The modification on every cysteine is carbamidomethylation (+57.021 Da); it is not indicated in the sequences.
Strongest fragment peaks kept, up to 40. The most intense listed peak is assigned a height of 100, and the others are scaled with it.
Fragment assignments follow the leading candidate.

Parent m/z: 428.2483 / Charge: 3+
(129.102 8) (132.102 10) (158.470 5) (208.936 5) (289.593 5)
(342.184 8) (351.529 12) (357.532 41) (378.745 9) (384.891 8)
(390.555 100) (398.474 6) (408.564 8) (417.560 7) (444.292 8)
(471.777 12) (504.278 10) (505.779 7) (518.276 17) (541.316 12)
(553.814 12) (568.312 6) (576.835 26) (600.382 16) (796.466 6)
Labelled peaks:
m/z 132.102: y(1)
m/z 444.292: y(4)
m/z 600.382: y(6)
m/z 378.745: y(7)²⁺
m/z 471.777: y(9)²⁺
m/z 342.184: b(6)²⁺
m/z 541.316: y(10)-NH3²⁺
m/z 576.835: y(11)-NH3²⁺
m/z 518.276: b(10)-NH3²⁺
Proposed peptide: [Acetyl]-AARGERGVGRVL (0.90)
Molecular formula: C53H95N21O16; Calculated mass: 1281.7266 Da; Mass error: -2.7 ppm; Bond coverage: 5 of 11; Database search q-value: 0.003; Residues the ladder does not order: A1-R3, G4-E5, G7-V8, G9-V11

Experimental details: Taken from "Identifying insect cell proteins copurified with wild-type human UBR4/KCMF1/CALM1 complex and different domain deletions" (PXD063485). The specimen is from Trichoplusia ni. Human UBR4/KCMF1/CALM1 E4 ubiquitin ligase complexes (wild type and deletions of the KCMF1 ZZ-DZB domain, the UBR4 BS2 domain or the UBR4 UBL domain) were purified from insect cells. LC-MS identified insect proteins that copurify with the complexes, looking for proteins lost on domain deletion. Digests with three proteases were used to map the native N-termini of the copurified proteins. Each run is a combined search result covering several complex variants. Protease for the digest: Asp-N. Recorded with HCD fragmentation (instrument: Orbitrap Exploris 480).